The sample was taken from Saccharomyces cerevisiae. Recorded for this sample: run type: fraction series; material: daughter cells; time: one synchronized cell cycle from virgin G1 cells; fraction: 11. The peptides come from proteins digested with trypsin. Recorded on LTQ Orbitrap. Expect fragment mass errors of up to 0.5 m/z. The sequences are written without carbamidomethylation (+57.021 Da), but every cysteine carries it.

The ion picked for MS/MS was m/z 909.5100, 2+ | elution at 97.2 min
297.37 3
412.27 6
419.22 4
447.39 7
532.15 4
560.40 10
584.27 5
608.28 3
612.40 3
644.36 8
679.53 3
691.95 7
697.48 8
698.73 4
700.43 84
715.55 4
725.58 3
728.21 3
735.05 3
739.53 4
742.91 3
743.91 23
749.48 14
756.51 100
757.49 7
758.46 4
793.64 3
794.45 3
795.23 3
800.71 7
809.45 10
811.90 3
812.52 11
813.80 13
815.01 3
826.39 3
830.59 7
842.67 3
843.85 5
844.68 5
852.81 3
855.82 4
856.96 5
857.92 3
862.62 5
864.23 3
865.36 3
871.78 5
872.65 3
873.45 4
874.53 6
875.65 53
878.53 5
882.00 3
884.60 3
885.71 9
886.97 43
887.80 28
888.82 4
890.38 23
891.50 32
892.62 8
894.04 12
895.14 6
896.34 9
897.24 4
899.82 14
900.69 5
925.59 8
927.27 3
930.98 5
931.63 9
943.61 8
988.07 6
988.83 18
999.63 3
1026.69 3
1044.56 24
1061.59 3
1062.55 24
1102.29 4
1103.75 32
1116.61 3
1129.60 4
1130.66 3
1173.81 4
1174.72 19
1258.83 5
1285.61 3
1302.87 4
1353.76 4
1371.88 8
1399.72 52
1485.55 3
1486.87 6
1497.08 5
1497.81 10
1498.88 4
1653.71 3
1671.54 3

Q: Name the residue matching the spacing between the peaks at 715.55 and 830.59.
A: A residue mass of 115.03, that of aspartate (D), matches the observed gap of 115.04.

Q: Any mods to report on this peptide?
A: Yes, the peptide has a heavy SILAC label on K17.

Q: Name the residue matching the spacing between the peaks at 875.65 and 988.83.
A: Here the gap is 113.18, a match for leucine or isoleucine (L/I) with its residue mass of 113.08.

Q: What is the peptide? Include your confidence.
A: {"ISMSPQADILPVINSVK[+6.0201]": 0.99}

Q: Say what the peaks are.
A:
ion	m/z
b4	419.22
b6	644.36
b7-H2O	697.48
y13^2+	700.43
b7	715.55
y14^2+	743.91
y15^2+	809.45
b8-H2O	812.52
b8	830.59
y8	875.65
b9-H2O	925.59
b9	943.61
y9	988.83
y10	1103.75
y11	1174.72
y12	1302.87
y13	1399.72
y14	1486.87

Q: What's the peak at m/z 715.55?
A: That's b7 at m/z 715.55, in other words the first 7 residues (ISMSPQA), charge 1+.

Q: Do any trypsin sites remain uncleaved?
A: Count: 0.